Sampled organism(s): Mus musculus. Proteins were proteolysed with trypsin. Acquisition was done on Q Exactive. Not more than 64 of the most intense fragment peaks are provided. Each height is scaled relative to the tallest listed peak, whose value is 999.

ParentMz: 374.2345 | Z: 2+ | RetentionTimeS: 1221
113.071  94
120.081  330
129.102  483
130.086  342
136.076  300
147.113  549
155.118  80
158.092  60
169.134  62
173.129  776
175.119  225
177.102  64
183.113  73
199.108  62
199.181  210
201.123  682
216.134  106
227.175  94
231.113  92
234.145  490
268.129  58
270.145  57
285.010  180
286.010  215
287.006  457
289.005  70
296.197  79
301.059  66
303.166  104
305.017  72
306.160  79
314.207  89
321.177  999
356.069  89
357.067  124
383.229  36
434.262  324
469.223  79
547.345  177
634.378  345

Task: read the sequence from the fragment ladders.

The precursor at m/z 374.2345, charge 2+, has a neutral mass of 746.454 Da.

y series, read from the C-terminus, starting from water plus a proton (19.018):
y1 147.113: +128.095 = K
y2 234.145: +87.032 = S
y3 321.177: +87.032 = S
y4 434.262: +113.085 = L/I
y5 547.345: +113.083 = L/I
y6 634.378: +87.033 = S
Whole peptide (MH+) minus the last y ion: 113.08 = L/I

b series, N-terminal end first, starting from the mass of a proton (1.007):
b2 201.123: +200.116 = perhaps L/I + S, or T + V (order unknown)
b3 314.207: +113.084 = L/I

The matched sequence, ISLISSK, has a theoretical mass of 746.454 Da. Caveat: nothing in these steps tells L from I.

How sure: 0.99
Ion assignments:
147.11,y1
234.15,y2
321.18,y3
434.26,y4
547.35,y5
634.38,y6
201.12,b2
314.21,b3
129.10,y1-H2O
130.09,y1-NH3
216.13,y2-H2O
303.17,y3-H2O
183.11,b2-H2O
296.20,b3-H2O
173.13,a2
199.18,int(LI-CO)
227.18,int(LI)